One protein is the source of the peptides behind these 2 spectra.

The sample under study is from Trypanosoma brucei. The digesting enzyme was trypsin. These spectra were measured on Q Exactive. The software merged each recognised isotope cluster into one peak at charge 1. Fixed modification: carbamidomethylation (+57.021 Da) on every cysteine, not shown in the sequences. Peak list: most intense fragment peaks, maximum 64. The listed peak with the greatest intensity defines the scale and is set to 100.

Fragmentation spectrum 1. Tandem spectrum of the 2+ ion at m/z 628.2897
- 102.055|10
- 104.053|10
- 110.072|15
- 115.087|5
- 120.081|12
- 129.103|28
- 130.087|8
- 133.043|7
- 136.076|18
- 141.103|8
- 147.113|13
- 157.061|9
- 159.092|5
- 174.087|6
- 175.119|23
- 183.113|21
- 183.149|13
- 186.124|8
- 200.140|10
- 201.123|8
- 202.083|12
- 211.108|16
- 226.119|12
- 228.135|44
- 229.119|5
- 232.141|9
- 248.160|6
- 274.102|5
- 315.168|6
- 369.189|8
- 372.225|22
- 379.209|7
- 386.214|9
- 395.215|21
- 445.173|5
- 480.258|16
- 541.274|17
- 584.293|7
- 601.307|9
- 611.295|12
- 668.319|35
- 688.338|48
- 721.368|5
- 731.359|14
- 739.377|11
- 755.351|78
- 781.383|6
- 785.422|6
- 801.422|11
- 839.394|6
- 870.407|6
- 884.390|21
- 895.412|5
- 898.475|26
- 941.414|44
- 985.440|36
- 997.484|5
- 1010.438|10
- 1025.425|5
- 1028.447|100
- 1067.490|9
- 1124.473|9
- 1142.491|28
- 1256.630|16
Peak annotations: y1 +R (175.119), y2 +G (232.141), y3 +F (379.209), y4 +T (480.258), y5 +M (611.295), y6 +G (668.319), y7 +S (755.351), y8 +E (884.390), y9 +G (941.414), y10 +S (1028.447), y11 +N (1142.491), b2 +IN (228.135), b3 +S (315.168), y10-H2O (1010.438), y11-H2O (1124.473), b2-NH3 (211.108), a2 (200.140), internal-NS-CO (174.087), internal-NS (202.083), internal-SGE (274.102), imm E (102.055), imm M (104.053), imm F (120.081)
Rank 1: INSGESGMTFGR
Confidence: confident

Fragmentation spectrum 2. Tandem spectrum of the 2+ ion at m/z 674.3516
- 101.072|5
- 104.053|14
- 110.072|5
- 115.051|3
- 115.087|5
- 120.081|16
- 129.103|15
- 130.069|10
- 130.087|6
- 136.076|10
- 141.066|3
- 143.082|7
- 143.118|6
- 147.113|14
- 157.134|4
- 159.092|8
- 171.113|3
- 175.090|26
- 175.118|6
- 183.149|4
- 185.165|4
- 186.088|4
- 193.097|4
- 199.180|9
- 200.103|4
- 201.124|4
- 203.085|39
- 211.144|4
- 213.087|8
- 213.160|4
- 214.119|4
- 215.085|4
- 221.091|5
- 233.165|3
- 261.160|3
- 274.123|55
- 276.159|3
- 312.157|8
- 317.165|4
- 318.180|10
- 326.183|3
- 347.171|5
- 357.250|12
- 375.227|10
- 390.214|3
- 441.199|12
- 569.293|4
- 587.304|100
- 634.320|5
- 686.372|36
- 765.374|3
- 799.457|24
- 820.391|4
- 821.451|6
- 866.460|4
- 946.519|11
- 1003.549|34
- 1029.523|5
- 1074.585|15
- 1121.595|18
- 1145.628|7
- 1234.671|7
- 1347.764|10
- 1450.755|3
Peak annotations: y1 +K (147.113), y2 +E (276.159), y3 +V (375.227), y5 +PD (587.304), y6 +V (686.372), y7 +I (799.457), y8 +F (946.519), y9 +G (1003.549), y10 +A (1074.585), y11 +A (1145.628), b2 +MA (203.085), b3 +A (274.123), y1-H2O (129.103), y1-NH3 (130.087), y5-H2O (569.293), a2 (175.090), internal-AA-CO (115.087), internal-AA (143.082), internal-IV-CO (185.165), internal-AAG (200.103), internal-PD (213.087), internal-IV (213.160), internal-AAA (214.119), internal-FI-CO (233.165), internal-FI (261.160), internal-VPD (312.157), internal-GFI (318.180), internal-AAGF (347.171), internal-PDVE (441.199), imm M (104.053), imm F (120.081)
Rank 1: MAAAGFIVPDVEK
Confidence: confident

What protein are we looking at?
Eukaryotic translation initiation factor 5B (28H13.240, Q586X2).

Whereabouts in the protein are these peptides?
MAAAGFIVPDVEK (101-113), INSGESGMTFGR (775-786).

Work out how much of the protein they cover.
Of the 833 residues in the protein, the peptides cover 25, or 3%.